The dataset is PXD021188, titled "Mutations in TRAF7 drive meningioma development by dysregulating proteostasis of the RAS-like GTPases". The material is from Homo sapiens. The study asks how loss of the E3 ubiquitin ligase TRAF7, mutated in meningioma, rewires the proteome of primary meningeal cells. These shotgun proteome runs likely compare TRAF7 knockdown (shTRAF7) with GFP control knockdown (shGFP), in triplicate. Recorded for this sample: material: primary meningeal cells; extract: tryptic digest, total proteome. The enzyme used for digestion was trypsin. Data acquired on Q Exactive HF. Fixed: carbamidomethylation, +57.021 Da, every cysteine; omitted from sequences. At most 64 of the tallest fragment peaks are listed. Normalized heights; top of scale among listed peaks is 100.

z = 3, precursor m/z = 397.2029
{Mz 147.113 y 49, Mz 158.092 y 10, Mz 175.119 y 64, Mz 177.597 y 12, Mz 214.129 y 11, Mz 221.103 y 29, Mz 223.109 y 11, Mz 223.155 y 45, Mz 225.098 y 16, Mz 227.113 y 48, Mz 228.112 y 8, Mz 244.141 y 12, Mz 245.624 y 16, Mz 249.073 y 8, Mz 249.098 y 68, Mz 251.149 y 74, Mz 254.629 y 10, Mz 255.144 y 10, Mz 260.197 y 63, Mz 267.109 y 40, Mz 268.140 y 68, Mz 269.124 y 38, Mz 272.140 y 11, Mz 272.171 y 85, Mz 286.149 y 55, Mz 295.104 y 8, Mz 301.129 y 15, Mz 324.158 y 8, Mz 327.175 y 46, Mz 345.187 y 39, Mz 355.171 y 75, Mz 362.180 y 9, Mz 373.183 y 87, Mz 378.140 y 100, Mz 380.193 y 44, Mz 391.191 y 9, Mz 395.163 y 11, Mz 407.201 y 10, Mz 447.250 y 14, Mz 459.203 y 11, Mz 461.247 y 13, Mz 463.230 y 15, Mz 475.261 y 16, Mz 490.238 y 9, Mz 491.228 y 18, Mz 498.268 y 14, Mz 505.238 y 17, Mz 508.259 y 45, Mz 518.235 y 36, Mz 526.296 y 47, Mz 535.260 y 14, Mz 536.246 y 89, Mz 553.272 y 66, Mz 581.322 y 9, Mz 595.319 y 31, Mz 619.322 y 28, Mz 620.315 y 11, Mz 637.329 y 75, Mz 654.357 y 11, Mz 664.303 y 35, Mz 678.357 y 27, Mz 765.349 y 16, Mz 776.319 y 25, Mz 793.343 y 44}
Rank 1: ERSYQEHLK (0.99)
Monoisotopic mass: 1188.5887 Da
Bonds covered: 7 of 8
Protein match: Guanylate-binding protein 1 (GBP1, P32455)
Identified fragments:
{Mz 147.113 y 49 assignment y(1), Mz 158.092 y 10 assignment none, Mz 175.119 y 64 assignment none, Mz 177.597 y 12 assignment none, Mz 214.129 y 11 assignment none, Mz 221.103 y 29 assignment none, Mz 223.109 y 11 assignment none, Mz 223.155 y 45 assignment int. HL-28, Mz 225.098 y 16 assignment none, Mz 227.113 y 48 assignment none, Mz 228.112 y 8 assignment none, Mz 244.141 y 12 assignment int. RS, Mz 245.624 y 16 assignment none, Mz 249.073 y 8 assignment none, Mz 249.098 y 68 assignment int. EH-18, Mz 251.149 y 74 assignment int. HL, Mz 254.629 y 10 assignment none, Mz 255.144 y 10 assignment none, Mz 260.197 y 63 assignment y(2), Mz 267.109 y 40 assignment int. EH, Mz 268.140 y 68 assignment b(2)-18, Mz 269.124 y 38 assignment b(2)-17, Mz 272.140 y 11 assignment none, Mz 272.171 y 85 assignment none, Mz 286.149 y 55 assignment b(2), Mz 295.104 y 8 assignment none, Mz 301.129 y 15 assignment none, Mz 324.158 y 8 assignment none, Mz 327.175 y 46 assignment none, Mz 345.187 y 39 assignment a(3), Mz 355.171 y 75 assignment b(3)-18, Mz 362.180 y 9 assignment int. EHL-18, Mz 373.183 y 87 assignment b(3), Mz 378.140 y 100 assignment none, Mz 380.193 y 44 assignment int. EHL, Mz 391.191 y 9 assignment none, Mz 395.163 y 11 assignment none, Mz 407.201 y 10 assignment int. RSY, Mz 447.250 y 14 assignment none, Mz 459.203 y 11 assignment none, Mz 461.247 y 13 assignment none, Mz 463.230 y 15 assignment none, Mz 475.261 y 16 assignment none, Mz 490.238 y 9 assignment none, Mz 491.228 y 18 assignment none, Mz 498.268 y 14 assignment none, Mz 505.238 y 17 assignment none, Mz 508.259 y 45 assignment none, Mz 518.235 y 36 assignment b(4)-18, Mz 526.296 y 47 assignment y(4), Mz 535.260 y 14 assignment int. RSYQ, Mz 536.246 y 89 assignment b(4), Mz 553.272 y 66 assignment none, Mz 581.322 y 9 assignment none, Mz 595.319 y 31 assignment none, Mz 619.322 y 28 assignment none, Mz 620.315 y 11 assignment none, Mz 637.329 y 75 assignment y(5)-17, Mz 654.357 y 11 assignment y(5), Mz 664.303 y 35 assignment b(5), Mz 678.357 y 27 assignment none, Mz 765.349 y 16 assignment a(6), Mz 776.319 y 25 assignment b(6)-17, Mz 793.343 y 44 assignment b(6)}